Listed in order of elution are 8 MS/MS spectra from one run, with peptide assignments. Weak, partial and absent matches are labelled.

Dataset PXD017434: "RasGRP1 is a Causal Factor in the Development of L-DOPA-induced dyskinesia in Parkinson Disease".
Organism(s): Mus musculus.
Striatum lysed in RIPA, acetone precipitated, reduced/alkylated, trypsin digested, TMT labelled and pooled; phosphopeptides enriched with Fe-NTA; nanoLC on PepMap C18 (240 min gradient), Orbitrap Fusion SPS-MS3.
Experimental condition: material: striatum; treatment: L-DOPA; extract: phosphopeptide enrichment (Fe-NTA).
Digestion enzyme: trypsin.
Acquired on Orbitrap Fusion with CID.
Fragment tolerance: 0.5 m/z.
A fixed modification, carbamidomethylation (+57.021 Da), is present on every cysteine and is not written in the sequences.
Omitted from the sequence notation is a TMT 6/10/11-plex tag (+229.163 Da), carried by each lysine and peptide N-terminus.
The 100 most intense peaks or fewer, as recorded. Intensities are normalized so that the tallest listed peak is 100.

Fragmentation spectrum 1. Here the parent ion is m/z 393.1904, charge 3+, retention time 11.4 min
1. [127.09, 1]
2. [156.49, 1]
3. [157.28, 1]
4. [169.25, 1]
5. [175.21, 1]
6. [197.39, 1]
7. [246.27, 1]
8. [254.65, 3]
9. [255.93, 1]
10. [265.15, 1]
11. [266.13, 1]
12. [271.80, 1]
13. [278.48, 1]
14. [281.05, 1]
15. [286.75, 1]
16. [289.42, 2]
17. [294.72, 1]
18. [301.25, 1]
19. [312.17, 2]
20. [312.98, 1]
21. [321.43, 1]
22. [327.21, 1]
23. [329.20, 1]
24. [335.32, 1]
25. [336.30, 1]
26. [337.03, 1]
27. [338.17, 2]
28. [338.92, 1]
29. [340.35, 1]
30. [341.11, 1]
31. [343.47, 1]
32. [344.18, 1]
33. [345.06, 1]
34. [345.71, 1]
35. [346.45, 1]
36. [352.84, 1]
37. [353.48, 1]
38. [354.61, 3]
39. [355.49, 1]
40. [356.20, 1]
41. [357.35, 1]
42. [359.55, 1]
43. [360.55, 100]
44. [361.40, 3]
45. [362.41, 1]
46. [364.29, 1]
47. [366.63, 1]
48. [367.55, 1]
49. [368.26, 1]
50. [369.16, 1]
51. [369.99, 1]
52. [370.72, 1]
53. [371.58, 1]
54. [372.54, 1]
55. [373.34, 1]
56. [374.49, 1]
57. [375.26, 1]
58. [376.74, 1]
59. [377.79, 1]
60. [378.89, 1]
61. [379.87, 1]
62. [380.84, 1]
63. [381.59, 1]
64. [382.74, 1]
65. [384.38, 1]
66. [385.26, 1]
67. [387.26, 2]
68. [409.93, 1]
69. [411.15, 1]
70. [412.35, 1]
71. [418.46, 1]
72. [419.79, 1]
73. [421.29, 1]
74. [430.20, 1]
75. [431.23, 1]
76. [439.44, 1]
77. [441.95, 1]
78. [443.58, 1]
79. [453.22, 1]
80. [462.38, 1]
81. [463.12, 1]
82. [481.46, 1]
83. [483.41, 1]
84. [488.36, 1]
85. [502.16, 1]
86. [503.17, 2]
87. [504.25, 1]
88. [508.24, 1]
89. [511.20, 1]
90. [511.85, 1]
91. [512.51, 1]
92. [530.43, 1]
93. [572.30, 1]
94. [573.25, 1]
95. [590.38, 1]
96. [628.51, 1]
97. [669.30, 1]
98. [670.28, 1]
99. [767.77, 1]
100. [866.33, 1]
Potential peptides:
* ASDS[+79.9663]PVHR (90%)
PTMs: phosphorylation on S4; Molecular formula: C43[13C]4H78N14[15N]O18P; Calculated monoisotopic mass: 1176.5491 Da; Precursor error: +0.2 ppm; Intensity explained: 80%
Fragment matches: y4++ (254.65), y5-H3PO4++ (289.42), precursor-H3PO4+++ (360.55), b3 (503.17), b3 M+1 (504.25)

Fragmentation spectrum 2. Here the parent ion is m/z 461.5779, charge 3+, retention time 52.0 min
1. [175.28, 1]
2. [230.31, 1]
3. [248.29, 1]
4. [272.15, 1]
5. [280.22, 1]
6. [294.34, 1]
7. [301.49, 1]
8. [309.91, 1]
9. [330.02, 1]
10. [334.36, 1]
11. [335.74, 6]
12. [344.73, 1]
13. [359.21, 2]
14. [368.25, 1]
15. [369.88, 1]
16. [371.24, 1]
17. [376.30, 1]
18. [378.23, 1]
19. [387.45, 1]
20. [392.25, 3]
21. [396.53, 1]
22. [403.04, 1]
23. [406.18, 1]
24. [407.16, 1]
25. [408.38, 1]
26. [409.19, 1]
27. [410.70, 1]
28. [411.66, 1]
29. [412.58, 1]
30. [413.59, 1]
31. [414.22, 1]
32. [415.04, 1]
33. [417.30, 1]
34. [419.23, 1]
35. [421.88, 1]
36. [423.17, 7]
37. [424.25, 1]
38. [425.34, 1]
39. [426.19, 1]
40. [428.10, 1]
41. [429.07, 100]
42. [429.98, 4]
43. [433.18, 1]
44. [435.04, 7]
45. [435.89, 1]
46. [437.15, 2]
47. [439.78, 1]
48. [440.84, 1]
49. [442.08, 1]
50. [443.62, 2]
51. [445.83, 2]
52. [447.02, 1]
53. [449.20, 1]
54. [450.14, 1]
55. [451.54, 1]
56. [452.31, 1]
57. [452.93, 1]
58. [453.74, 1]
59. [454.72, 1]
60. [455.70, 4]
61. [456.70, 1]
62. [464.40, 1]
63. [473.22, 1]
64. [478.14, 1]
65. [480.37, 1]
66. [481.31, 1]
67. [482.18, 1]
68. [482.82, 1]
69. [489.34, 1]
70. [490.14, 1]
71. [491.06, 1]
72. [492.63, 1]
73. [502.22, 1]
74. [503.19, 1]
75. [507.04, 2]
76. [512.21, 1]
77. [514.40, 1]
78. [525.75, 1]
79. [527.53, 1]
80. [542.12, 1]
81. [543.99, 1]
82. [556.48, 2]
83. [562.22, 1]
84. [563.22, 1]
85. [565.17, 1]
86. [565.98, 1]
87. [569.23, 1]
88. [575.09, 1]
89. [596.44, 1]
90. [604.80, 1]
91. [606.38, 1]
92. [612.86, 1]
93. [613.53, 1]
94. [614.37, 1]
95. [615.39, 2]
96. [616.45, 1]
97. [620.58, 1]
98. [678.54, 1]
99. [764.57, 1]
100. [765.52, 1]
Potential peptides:
* RTNS[+79.9663]LMVPR (75%)
* RT[+79.9663]NSLMVPR (25%)
The site of the modification is ambiguous.
From protein: Voltage-dependent R-type calcium channel subunit alpha-1E (Cacna1e, Q61290)
Fragment matches under the best match: b4-H3PO4++ (335.74), b5-H3PO4++ (392.25), precursor-H3PO4+++ (429.07), precursor-H2O+++ (455.70), y5 (615.39), y5 M+1 (616.45)

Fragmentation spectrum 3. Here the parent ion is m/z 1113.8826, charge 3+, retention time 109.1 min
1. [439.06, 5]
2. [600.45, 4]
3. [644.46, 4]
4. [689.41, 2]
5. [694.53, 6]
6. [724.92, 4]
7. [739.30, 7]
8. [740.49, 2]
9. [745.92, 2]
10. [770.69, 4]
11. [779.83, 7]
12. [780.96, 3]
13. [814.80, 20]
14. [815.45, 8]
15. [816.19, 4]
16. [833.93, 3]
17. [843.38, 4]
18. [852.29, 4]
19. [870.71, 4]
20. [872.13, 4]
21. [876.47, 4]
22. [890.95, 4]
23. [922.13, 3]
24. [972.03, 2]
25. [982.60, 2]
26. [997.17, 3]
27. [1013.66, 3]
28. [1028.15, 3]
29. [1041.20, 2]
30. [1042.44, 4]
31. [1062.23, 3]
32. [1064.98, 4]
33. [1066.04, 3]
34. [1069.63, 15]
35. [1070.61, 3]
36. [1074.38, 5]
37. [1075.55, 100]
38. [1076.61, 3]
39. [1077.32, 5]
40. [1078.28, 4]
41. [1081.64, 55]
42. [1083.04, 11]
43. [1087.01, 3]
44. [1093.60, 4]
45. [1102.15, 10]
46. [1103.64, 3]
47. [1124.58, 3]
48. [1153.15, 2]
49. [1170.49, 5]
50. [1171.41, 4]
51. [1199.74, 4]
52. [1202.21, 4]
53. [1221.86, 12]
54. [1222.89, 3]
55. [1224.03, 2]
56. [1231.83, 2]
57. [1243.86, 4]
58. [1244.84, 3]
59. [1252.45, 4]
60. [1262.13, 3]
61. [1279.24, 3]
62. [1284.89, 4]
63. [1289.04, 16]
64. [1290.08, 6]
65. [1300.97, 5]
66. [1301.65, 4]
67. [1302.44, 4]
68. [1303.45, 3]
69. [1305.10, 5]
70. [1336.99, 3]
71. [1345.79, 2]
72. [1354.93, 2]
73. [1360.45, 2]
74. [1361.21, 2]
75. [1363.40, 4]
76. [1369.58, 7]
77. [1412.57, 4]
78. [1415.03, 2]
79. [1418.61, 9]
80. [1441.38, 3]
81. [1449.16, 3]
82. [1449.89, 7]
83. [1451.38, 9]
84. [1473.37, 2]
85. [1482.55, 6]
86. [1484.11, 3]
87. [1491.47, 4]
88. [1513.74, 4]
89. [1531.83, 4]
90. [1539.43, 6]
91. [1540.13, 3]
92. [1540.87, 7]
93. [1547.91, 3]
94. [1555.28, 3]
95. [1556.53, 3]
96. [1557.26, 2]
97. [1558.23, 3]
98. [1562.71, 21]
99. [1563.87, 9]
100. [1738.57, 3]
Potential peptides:
* TTSKPLISVTAQSS[+79.9663]TESTQDAYQDSR (35%)
* TTSKPLISVTAQSST[+79.9663]ESTQDAYQDSR (30%)
* TTSKPLISVTAQS[+79.9663]STESTQDAYQDSR (25%)
The site of the modification is ambiguous.
From protein: Disks large-associated protein 2 (Dlgap2, Q8BJ42)
Fragment matches under the best match: y6 (739.30), y6 M+1 (740.49), b4 (876.47), b15-H3PO4++ (972.03), b6-NH3 (1069.63), b6-NH3 M+1 (1070.61), precursor-H3PO4+++ (1081.64), y10 (1170.49), y10 M+1 (1171.41), b7 (1199.74), b22++ (1418.61)

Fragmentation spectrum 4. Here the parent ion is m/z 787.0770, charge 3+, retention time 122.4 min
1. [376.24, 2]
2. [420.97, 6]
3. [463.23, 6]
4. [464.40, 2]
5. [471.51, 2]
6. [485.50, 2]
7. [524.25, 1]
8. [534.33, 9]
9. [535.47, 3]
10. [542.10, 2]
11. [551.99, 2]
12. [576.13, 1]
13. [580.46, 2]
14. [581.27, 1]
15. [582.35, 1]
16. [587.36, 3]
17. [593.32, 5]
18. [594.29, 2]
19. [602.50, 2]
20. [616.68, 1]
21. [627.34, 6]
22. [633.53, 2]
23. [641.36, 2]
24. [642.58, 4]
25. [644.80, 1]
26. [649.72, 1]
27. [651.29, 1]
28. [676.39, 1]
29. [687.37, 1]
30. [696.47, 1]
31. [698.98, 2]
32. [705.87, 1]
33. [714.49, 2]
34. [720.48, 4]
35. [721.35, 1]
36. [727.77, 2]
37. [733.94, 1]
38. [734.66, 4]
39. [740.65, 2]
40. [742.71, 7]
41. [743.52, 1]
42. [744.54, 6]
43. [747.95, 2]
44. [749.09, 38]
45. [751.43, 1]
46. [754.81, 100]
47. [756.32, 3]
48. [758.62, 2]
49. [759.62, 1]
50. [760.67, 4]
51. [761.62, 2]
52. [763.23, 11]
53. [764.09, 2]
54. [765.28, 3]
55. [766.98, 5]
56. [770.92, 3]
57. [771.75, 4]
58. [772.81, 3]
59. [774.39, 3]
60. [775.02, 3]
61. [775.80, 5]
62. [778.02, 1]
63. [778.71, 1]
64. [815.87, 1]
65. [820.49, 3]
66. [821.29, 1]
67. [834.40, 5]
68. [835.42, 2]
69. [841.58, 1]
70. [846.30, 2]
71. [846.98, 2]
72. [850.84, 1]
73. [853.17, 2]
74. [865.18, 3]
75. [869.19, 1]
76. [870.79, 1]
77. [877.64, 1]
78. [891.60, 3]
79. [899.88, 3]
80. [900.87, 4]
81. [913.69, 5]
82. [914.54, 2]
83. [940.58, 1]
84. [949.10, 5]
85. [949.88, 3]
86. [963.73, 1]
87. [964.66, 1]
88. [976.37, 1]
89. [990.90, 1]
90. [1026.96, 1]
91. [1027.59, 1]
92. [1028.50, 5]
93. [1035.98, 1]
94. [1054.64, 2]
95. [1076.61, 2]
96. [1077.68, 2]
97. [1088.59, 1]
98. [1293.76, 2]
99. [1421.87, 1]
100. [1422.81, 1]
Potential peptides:
* KPS[+79.9663]SETDIENWASK (45%)
* KPSS[+79.9663]ETDIENWASK (45%)
The site of the modification is ambiguous.
From protein: Rho GTPase-activating protein 39 (Arhgap39, P59281)
Fragment matches under the best match: b4-H3PO4++ (420.97), y2 (463.23), y2 M+1 (464.40), y3 (534.33), y3 M+1 (535.47), b1 (587.36), b7-H3PO4++ (593.32), b7++ (642.58), b9-H3PO4++ (714.49), y4 (720.48), y4 M+1 (721.35), b9++ (763.23), b10++ (820.49), b12-H3PO4++ (899.88), b11++ (913.69), b12++ (949.10)

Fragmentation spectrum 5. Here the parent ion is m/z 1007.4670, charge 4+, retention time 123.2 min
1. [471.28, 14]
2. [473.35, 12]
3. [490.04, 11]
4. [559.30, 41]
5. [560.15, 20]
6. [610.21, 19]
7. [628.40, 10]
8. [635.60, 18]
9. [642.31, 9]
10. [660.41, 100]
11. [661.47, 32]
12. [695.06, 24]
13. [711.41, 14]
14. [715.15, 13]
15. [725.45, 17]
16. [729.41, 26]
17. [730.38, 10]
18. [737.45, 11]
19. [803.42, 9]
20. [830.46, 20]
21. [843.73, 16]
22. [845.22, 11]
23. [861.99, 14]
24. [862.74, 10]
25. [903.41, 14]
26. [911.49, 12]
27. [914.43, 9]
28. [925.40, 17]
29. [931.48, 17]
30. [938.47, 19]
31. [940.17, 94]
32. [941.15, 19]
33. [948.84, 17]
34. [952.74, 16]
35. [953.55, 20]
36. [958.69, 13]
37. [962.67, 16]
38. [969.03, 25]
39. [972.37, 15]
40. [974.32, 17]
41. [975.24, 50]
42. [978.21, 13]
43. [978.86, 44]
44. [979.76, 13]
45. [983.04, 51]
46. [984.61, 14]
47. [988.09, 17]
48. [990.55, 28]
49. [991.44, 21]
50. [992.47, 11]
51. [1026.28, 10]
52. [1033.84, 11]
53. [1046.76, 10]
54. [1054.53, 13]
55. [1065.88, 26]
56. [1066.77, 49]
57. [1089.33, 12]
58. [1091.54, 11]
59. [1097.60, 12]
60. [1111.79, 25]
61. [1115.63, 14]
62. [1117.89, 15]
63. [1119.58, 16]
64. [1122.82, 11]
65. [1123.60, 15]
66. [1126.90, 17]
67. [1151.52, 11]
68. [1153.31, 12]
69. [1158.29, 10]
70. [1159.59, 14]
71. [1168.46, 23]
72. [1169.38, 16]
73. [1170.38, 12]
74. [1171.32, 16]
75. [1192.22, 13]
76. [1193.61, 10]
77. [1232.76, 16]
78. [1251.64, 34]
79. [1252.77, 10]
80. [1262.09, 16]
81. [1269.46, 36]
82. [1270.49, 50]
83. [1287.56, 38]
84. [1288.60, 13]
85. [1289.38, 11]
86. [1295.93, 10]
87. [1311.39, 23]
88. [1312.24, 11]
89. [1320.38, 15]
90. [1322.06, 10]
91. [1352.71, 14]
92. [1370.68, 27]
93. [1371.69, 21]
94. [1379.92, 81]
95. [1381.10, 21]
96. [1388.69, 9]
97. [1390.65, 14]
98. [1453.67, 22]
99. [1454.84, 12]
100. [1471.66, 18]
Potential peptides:
* SAT[+79.9663]PATDGSATPATDGSVTPATDGSITPATDGSVTPATDR (70%)
* S[+79.9663]ATPATDGSATPATDGSVTPATDGSITPATDGSVTPATDR (15%)
The site of the modification is ambiguous.
From protein: CaM kinase-like vesicle-associated protein (Camkv, Q3UHL1)
Fragment matches under the best match: b3-H3PO4 (471.28), y5 (559.30), y5 M+1 (560.15), y6-H2O (642.31), y6 (660.41), y6 M+1 (661.47), y9 (903.41), precursor-H3PO4++++ (983.04), y22++ (1065.88), y23++ (1115.63), y11 (1119.58), b10 (1168.46), b10 M+1 (1169.38), b11 (1269.46), y13 (1287.56), y13 M+1 (1288.60), b26++ (1320.38), y29++ (1379.92), y14 (1388.69)

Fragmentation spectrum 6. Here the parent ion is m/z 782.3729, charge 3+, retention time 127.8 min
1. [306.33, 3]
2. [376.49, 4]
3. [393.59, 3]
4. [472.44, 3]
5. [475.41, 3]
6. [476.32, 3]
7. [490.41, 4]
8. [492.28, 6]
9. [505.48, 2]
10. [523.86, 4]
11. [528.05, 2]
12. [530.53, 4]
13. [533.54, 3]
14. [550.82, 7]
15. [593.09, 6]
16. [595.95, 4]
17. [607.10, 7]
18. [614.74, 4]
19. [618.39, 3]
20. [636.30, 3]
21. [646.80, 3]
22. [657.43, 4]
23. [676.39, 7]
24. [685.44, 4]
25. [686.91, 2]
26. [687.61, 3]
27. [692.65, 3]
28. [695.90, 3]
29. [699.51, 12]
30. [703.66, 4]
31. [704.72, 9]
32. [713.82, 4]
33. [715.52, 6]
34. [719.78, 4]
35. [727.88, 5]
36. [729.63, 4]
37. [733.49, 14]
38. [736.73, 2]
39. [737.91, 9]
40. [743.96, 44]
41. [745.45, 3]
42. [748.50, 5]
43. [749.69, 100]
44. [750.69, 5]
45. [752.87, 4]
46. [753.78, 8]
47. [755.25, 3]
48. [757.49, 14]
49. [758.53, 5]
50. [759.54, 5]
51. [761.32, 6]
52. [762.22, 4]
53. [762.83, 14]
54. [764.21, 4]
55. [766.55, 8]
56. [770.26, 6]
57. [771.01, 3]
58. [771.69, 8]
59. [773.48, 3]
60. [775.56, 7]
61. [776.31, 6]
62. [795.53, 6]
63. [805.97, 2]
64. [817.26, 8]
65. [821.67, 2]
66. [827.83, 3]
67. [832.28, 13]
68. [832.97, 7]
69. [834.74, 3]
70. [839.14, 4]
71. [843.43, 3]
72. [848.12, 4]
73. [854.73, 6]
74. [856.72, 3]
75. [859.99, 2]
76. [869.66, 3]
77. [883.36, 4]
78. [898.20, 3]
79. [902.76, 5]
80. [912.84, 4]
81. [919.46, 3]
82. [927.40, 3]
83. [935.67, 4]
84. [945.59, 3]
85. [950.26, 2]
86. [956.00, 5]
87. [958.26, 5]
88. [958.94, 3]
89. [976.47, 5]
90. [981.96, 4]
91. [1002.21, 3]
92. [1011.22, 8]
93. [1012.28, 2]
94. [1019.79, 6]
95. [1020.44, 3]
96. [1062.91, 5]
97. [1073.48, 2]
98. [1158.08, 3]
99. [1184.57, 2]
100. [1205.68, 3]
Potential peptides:
* SGLGLGAASAS[+79.9663]TSGSGPADSVMR (40%)
* SGLGLGAASASTS[+79.9663]GSGPADSVMR (20%)
* SGLGLGAASAST[+79.9663]SGSGPADSVMR (15%)
* SGLGLGAAS[+79.9663]ASTSGSGPADSVMR (15%)
The site of the modification is ambiguous.
From protein: Microtubule-associated protein 6 (Map6, Q7TSJ2)
Fragment matches under the best match: y4 (492.28), b14-H2O++ (704.72), precursor-H3PO4+++ (749.69), b15++ or a7 (757.49), y16-H2O++ (771.69), y8 (832.28), y9 (919.46), y10 (976.47), b12-H3PO4 (1184.57)

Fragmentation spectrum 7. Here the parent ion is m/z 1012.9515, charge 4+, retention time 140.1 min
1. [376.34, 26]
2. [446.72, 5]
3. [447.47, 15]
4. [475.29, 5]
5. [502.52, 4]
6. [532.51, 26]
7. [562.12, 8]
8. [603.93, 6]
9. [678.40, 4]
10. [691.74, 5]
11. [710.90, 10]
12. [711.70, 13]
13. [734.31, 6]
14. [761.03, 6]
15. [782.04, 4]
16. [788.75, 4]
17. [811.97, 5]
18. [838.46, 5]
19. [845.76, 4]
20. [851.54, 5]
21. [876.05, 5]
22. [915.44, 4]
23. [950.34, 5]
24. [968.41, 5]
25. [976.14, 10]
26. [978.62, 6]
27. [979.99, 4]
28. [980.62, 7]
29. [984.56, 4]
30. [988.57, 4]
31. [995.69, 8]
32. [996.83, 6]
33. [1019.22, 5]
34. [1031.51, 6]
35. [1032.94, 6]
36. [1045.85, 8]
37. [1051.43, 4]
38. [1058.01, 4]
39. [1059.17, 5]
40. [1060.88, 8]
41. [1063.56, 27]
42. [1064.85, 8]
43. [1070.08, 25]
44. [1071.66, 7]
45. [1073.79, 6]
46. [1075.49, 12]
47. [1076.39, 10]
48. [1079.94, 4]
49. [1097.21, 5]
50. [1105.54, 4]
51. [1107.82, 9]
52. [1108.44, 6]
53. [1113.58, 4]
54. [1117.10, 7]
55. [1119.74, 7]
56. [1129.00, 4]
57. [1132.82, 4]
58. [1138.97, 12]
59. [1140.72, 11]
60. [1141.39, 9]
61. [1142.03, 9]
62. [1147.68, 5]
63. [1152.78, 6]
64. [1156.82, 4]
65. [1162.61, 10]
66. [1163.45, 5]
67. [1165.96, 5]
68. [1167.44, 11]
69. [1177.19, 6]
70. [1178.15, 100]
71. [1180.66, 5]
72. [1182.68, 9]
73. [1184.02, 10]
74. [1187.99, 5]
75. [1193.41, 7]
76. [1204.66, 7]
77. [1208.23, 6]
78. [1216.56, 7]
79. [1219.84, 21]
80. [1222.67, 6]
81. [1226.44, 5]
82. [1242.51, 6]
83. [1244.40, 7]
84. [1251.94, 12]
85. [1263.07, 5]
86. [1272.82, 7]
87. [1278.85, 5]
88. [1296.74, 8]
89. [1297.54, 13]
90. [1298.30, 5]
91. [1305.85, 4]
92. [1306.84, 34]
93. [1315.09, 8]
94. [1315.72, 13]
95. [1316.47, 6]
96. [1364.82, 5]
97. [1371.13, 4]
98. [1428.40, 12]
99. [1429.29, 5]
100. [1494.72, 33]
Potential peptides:
* GPSSQEDESGGLEDS[+79.9663]PDRGACSTPEMPQFESVK (40%)
* GPSSQEDESGGLEDSPDRGACST[+79.9663]PEMPQFESVK (15%)
* GPSS[+79.9663]QEDESGGLEDSPDRGACSTPEMPQFESVK (10%)
* GPSSQEDES[+79.9663]GGLEDSPDRGACSTPEMPQFESVK (10%)
The site of the modification is ambiguous.
Fragment matches under the best match: y1 (376.34), y2 (475.29), y7++ (532.51), y10++ (710.90), y5 (838.46), y7 (1063.56), y17-H2O++ (1075.49), b19++ (1105.54), b20++ (1141.39), y19-H3PO4++ (1167.44), b11-H2O (1242.51), b23-NH3++ or y9-NH3 (1306.84), b25++ (1428.40)

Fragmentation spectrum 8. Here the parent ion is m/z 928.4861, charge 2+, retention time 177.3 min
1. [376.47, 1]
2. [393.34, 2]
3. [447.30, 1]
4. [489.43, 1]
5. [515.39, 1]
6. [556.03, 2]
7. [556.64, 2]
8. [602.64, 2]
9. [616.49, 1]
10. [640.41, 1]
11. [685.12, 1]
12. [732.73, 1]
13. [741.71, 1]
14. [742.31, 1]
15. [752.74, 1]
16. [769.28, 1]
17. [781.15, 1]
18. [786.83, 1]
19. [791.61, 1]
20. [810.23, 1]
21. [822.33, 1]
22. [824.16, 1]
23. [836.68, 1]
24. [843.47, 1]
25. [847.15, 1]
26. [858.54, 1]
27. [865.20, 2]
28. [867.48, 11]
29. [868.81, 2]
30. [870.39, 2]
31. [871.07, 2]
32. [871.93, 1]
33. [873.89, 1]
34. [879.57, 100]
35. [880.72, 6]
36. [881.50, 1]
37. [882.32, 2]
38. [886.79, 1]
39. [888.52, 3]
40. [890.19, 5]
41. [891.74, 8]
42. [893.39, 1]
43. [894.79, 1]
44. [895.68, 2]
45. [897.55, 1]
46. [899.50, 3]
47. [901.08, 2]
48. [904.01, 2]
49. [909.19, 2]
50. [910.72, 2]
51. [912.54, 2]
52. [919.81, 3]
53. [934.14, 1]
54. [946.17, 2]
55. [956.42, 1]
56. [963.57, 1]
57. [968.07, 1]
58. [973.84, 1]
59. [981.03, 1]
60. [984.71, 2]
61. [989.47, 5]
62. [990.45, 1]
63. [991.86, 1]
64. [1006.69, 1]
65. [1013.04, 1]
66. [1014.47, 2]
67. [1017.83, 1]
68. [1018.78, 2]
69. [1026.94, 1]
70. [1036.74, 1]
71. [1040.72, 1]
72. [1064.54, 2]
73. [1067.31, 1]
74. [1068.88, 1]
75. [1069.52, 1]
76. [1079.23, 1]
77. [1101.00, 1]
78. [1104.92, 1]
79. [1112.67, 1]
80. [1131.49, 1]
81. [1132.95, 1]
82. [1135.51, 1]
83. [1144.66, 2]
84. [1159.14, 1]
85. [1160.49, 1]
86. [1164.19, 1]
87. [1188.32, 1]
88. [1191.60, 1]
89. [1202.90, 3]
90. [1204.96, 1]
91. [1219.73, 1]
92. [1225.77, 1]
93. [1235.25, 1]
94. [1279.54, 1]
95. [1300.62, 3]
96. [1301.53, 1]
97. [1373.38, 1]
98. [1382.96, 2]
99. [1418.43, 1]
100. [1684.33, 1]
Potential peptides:
* YYPVDGYS[+79.9663]LLK (99%)
PTMs: phosphorylation on S8; Molecular formula: C80[13C]8H133N14[15N]2O25P; Calculated monoisotopic mass: 1854.9574 Da; Precursor error: +0.1 ppm; Intensity explained: 50%
Fragment matches: b2 (556.03), b5 (867.48), precursor-H3PO4++ (879.57), y6-H3PO4 (891.74), y6 (989.47), y6 M+1 (990.45), y9 (1300.62), y9 M+1 (1301.53)